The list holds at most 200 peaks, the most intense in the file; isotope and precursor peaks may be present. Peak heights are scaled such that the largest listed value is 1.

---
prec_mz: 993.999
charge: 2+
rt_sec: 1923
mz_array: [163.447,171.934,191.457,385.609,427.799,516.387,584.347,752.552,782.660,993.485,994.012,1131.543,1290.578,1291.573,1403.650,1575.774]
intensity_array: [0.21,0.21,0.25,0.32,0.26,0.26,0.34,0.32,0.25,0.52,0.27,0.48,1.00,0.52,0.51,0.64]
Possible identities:
1. IAAGVTAIC(+57.02)GDENDGALIAR (prob. 0.60)
2. other (prob. 0.40)
Annotated peaks:
* 1290.58 = y12+
* 1403.65 = y13+
* 1575.77 = y15+
* 584.35 = b7+
* 1291.57 = y12+ M+1

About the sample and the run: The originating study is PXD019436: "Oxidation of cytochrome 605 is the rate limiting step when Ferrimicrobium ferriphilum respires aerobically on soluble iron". The sample was obtained from Ferrimicrobium acidiphilum DSM 19497. Experimental condition: strain: DSM 19497; material: cells. Digestion: trypsin. Instrument: Orbitrap Fusion (fragmentation by HCD).